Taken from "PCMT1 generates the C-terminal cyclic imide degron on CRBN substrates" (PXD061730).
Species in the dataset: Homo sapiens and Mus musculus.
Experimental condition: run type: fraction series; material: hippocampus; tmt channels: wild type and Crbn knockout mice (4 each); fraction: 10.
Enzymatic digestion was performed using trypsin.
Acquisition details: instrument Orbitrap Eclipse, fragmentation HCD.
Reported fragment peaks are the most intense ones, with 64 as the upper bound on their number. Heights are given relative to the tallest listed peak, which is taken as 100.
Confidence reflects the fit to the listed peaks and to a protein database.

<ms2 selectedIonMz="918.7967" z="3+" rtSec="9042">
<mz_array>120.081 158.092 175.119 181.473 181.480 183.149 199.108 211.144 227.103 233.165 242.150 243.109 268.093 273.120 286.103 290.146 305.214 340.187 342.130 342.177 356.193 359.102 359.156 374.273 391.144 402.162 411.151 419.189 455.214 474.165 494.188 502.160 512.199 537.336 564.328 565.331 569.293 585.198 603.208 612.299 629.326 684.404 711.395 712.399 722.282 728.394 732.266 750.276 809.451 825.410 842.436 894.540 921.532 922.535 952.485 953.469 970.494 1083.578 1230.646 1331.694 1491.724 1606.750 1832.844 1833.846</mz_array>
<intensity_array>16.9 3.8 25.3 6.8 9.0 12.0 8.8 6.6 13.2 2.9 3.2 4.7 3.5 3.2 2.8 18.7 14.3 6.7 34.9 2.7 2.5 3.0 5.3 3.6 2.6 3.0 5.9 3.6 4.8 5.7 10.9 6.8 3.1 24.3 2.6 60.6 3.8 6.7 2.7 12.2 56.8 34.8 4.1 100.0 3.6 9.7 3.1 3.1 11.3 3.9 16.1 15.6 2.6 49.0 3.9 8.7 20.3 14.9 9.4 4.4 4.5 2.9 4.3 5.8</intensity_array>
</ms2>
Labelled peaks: 712.399 (b3); 565.331 (b2); 629.326 (y5); 922.535 (b5); 342.130 (int(PED)); 684.404 (a3); 175.119 (y1); 537.336 (a2); 970.494 (y8); 290.146 (y2); 120.081 (F immonium); 842.436 (y7); 894.540 (a5); 1083.578 (y9); 305.214 (cleaved tag); 227.103 (int(PE)); 612.299 (y5-NH3); 183.149 (int(PI-CO)); 809.451 (b4); 728.394 (y6); 1230.646 (y10); 199.108 (int(PE-CO)); 953.469 (y8-NH3); 502.160 (int(PEDC[Carbamidomethyl])); 340.187 (int(IPE)); 211.144 (int(PI)); 1833.846 (y15 iso1); 455.214 (int(IPED)); 243.109 (int(QN)); 1491.724 (y12); 1331.694 (y11); 1832.844 (y15); 825.410 (y7-NH3); 952.485 (y8-H2O); 158.092 (y1-NH3); 374.273 (a1); 419.189 (y3); 273.120 (y2-NH3); 242.150 (int(IQ)); 750.276 (int(PEDC[Carbamidomethyl]TF)); 402.162 (y3-NH3); 1606.750 (y13); 603.208 (int(PEDC[Carbamidomethyl]T)); 342.177 (int(QNV)); 356.193 (int(IQN))
First choice: [TMTpro]-PYFPIPEDC[Carbamidomethyl]TFIQNVPLEDR - 99%
Modified residues: a TMTpro tag on the N-terminus and carbamidomethylation on C9
Molecular formula: C120[13C]7H189N27[15N]2O37S
Calculated monoisotopic mass: 2753.3695 Da
Backbone bonds with an ion: 16 of 19
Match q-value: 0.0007
Source protein: Heterogeneous nuclear ribonucleoprotein U (Hnrnpu, Q8VEK3)
Species: Mus musculus
Precursor neutral mass: 2753.368 Da
Order not fixed by the main ion series: P1-Y2, P6-E7, P16-L17